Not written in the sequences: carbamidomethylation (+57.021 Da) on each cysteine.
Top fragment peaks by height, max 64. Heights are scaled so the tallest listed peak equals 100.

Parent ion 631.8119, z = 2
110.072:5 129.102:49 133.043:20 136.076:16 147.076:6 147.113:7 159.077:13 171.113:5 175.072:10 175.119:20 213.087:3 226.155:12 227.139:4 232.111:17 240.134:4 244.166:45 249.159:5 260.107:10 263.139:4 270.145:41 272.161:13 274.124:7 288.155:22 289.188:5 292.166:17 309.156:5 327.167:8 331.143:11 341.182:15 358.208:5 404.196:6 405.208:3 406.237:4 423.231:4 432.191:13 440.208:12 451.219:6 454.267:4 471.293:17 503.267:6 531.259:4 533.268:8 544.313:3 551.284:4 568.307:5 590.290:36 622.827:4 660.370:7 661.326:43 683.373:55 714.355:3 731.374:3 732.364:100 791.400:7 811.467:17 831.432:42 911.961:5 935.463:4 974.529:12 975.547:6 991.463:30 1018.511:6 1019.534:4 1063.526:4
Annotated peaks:
imm C(cam): 133.043
b2: 159.077
int. GL: 171.113
y1: 175.119
int. CV-CO: 232.111
a3: 244.166
int. CV: 260.107
b3: 272.161
int. LC: 274.124
int. GLC: 331.143
a4: 404.196
y3: 405.208
b4: 432.191
a5: 503.267
b5: 531.259
y5: 533.268
y6: 590.290
y7: 661.326
y8-H2O: 714.355
y8: 732.364
y9: 831.432
y10: 991.463
Call: TGLCVAAGGATER
P(correct): 0.99
Alternatives: none
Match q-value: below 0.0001
Source protein: Glutamate-1-semialdehyde aminotransferase (Aminomutase), PLP-dependent (FRAAL6024, Q0RD26)
Taxon: Frankia alni
Neutral mass: 1261.609 Da
Likely also present: SSLYKPDLNPK, 2+, precursor 631.34. Ions: y1 147.113, b2 175.072, b3 288.155, y3 358.208, b4 451.219, y4 471.293, y6 683.373, y7 811.467, y8 974.529

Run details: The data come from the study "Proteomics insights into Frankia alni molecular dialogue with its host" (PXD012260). Sample source (organism): Frankia alni ACN14a. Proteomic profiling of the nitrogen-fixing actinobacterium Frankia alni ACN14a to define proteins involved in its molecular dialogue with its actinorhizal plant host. Recorded for this sample: strain: ACN14a. The digestion used trypsin. The spectra were recorded on Q Exactive.